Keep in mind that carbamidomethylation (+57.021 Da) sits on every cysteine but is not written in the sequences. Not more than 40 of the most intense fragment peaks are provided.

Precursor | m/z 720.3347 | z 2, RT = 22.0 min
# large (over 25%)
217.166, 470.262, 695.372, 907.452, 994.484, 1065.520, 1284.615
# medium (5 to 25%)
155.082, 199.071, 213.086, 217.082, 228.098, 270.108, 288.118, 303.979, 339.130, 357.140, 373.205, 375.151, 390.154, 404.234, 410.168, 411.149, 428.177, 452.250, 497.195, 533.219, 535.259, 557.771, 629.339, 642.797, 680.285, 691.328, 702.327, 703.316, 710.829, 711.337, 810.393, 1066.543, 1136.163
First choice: ASSEASPDPQPPEK, firm, 98%
Modified residues: none | Calculated mass: 1438.6576 Da | Precursor error: -1.9 ppm | Backbone bonds with an ion: 7 of 13 | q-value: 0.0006 | Protein match: Bridging integrator 2 (BIN2, A4FUG5) | Species: Bos taurus | Order taken from the database: A1-E4, P9-Q10, P12-K14
Fragment assignments:
| m/z | ion |
|---|---|
| 199.071 | internal-SE-H2O |
| 213.086 | internal-PD |
| 217.082 | internal-SE |
| 228.098 | b3-H2O |
| 270.108 | internal-SEA-H2O |
| 288.118 | internal-SEA |
| 357.140 | b4-H2O |
| 373.205 | y3 |
| 375.151 | b4 |
| 428.177 | b5-H2O |
| 452.250 | y4-H2O |
| 470.262 | y4 |
| 533.219 | b6 |
| 695.372 | y6 |
| 711.337 | p-H2O(2+) |
| 810.393 | y7 |
| 907.452 | y8 |
| 994.484 | y9 |
| 1065.520 | y10 |

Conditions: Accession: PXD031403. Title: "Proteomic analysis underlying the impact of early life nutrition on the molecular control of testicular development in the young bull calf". Species sampled: Bos taurus. Cleaved with trypsin. The spectra come from Q Exactive, and fragmentation was by HCD.